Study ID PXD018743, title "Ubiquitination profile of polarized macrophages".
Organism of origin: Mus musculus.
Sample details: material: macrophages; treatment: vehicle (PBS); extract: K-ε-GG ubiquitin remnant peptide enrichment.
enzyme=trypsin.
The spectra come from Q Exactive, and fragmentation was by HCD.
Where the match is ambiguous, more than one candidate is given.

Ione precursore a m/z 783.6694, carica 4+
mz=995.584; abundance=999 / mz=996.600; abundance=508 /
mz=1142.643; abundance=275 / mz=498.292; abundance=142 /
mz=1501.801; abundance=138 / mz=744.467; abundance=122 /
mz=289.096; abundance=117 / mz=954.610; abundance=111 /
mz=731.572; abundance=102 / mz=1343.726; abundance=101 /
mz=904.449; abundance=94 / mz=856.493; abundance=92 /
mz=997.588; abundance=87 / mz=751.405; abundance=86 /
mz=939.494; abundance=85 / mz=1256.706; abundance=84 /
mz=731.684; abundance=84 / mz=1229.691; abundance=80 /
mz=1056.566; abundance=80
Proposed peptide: LVLSANKFENLC[Carbamidomethyl]QISASNFPSLTHLSIK
Estimated probability: 60%
Close rivals: none of these (prob. 40%)
Peaks accounted for: 995.584 (y9), 498.292 (y9^2+), 1142.643 (y10), 1256.706 (y11), 1343.726 (y12), 1501.801 (y14), 751.405 (y14^2+), 1229.691 (b11), 1056.566 (y19-H2O^2+), 856.493 (b8-NH3), 289.096 (int. C[Carbamidomethyl]Q)